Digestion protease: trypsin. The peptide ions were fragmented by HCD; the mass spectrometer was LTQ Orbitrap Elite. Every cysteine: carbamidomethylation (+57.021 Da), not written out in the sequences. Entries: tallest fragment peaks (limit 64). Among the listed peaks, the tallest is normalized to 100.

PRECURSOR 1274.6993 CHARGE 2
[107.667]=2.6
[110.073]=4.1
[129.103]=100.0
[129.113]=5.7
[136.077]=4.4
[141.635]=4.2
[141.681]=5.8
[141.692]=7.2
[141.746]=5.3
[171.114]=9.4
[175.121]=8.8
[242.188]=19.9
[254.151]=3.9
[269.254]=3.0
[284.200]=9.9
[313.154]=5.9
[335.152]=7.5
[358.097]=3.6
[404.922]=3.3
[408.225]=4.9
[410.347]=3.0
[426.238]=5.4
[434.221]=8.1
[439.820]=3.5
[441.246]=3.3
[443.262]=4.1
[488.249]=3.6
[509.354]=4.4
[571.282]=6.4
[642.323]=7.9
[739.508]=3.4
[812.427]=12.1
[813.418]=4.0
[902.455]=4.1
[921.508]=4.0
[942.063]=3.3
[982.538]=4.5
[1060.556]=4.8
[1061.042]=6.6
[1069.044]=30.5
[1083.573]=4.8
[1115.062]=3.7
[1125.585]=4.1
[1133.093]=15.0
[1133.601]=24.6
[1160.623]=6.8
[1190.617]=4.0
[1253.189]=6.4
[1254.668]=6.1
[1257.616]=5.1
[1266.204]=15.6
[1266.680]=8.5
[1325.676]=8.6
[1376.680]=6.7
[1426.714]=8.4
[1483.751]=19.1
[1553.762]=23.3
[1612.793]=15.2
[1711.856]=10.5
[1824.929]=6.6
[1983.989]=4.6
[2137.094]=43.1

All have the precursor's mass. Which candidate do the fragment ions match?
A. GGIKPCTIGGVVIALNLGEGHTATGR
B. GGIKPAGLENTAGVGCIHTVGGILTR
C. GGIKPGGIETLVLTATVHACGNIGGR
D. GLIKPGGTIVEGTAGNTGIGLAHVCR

D, i.e. GLIKPGGTIVEGTAGNTGIGLAHVCR.

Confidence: 99%
Marked peaks:
| m/z | ion |
|---|---|
| 175.121 | y1 +R |
| 335.152 | y2 +C |
| 434.221 | y3 +V |
| 571.282 | y4 +H |
| 642.323 | y5 +A |
| 812.427 | y7 +GL |
| 982.538 | y9 +GI |
| 1083.573 | y10 +T |
| 1254.668 | y12 +GN |
| 1325.676 | y13 +A |
| 1426.714 | y14 +T |
| 1483.751 | y15 +G |
| 1612.793 | y16 +E |
| 1711.856 | y17 +V |
| 1824.929 | y18 +I |
| 2137.094 | y22 |
| 1069.044 | y22^2+ |
| 1133.093 | y23^2+ +K |
| 171.114 | b2 +GL |
| 284.200 | b3 +I |
| 509.354 | b5 +KP |
| 1060.556 | y22-NH3^2+ |
| 1266.204 | parent-NH3^2+ |
| 242.188 | int. IK |
| 313.154 | int. PGGT |
| 426.238 | int. PGGTI |
| 110.073 | immonium H |
| 129.113 | immonium R |
| 1133.601 | y23^2+ iso1 |